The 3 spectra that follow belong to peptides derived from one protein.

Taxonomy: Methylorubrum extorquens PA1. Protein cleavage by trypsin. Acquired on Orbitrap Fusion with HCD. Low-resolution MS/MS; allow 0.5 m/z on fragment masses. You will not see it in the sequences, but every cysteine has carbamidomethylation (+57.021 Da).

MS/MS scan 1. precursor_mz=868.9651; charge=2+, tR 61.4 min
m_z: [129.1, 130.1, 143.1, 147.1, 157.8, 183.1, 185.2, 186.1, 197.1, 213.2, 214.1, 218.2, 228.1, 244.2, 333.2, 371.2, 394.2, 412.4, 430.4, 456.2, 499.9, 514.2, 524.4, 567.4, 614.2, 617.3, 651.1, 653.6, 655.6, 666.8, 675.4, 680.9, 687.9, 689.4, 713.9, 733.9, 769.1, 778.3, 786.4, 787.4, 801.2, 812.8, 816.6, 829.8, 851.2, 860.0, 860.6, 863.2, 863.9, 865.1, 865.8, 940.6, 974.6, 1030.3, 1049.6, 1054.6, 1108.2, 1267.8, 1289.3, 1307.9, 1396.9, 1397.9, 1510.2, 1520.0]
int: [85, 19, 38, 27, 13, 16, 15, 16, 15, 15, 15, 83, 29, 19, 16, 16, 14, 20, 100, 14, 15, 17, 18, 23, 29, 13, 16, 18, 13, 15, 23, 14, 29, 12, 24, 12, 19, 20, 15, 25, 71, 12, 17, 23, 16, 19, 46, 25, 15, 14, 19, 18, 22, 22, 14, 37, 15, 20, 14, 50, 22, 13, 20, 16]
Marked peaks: 129.1 -> y1-H2O, 147.1 -> y1, 218.2 -> y2, 228.1 -> b2, 333.2 -> y3, 412.4 -> y4-H2O, 430.4 -> y4, 567.4 -> b5-NH3, 655.6 -> a6, 860.0 -> precursor-H2O²⁺, 940.6 -> y8, 1054.6 -> y9, 1267.8 -> y11, 1307.9 -> b11, 1396.9 -> y12, 1397.9 -> y12 M+1, 1520.0 -> b13
Leading candidate: KVLENVNLSFYPDAK
ID confidence: firm
Could also be: none

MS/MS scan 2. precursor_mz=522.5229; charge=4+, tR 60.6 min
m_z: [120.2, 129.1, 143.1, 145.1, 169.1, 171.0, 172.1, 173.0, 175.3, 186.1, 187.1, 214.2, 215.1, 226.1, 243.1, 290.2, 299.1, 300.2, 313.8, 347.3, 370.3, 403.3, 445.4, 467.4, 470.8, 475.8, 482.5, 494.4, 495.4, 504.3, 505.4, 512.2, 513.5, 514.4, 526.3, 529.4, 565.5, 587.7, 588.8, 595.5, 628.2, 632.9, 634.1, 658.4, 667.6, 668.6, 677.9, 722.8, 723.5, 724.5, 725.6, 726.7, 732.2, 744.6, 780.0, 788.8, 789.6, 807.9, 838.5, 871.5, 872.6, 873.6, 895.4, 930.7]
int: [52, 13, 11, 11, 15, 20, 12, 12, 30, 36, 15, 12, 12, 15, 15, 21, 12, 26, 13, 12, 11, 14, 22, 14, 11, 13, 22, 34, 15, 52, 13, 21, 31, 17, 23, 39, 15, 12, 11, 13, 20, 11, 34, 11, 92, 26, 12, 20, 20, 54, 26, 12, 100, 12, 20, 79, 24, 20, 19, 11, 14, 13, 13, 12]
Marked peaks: 120.2 -> immonium F, 143.1 -> a2, 171.0 -> b2, 175.3 -> y1, 290.2 -> y2, 299.1 -> b3, 347.3 -> y3, 494.4 -> y4, 495.4 -> y4 M+1, 512.2 -> b5, 529.4 -> y9²⁺, 565.5 -> y5, 667.6 -> y11²⁺, 732.2 -> y12²⁺, 788.8 -> y13²⁺, 895.4 -> y15²⁺
Leading candidate: LGQNVIEFEHLNKAFGDR
ID confidence: firm
Could also be: none

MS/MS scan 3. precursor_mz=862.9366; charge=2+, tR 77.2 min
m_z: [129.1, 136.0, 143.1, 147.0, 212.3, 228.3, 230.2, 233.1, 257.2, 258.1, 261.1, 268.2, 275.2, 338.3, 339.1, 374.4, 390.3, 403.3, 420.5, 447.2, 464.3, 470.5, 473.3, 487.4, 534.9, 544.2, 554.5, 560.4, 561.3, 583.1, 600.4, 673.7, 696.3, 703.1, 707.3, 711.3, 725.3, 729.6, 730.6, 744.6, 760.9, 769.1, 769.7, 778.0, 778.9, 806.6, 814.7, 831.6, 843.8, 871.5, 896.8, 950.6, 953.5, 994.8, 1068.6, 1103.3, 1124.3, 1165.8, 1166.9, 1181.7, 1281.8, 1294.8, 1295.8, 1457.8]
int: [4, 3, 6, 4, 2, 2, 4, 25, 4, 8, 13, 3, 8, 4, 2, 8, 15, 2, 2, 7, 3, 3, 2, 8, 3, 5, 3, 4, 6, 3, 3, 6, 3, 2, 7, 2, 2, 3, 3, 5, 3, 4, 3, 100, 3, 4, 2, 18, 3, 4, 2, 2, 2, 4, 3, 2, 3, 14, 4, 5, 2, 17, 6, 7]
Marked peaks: 257.2 -> y2-H2O, 268.2 -> b3, 275.2 -> y2, 374.4 -> y3, 403.3 -> a4, 470.5 -> y4-NH3, 487.4 -> y4, 560.4 -> b5, 729.6 -> y12²⁺, 744.6 -> y6, 778.0 -> y13²⁺, 831.6 -> y7, 994.8 -> y8, 1165.8 -> y10, 1166.9 -> y10 M+1, 1294.8 -> y11, 1295.8 -> y11 M+1, 1457.8 -> y12
Leading candidate: GIPYEGNYSAWLVQK
ID confidence: firm
Could also be: none

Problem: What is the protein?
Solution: Energy-dependent translational throttle protein EttA (ettA, A0A1S1P0Y7).

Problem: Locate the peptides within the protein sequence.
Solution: KVLENVNLSFYPDAK (21-35), GIPYEGNYSAWLVQK (232-246), LGQNVIEFEHLNKAFGDR (314-331).

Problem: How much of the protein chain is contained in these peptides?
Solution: The covered part amounts to 48 of 550 residues (9%).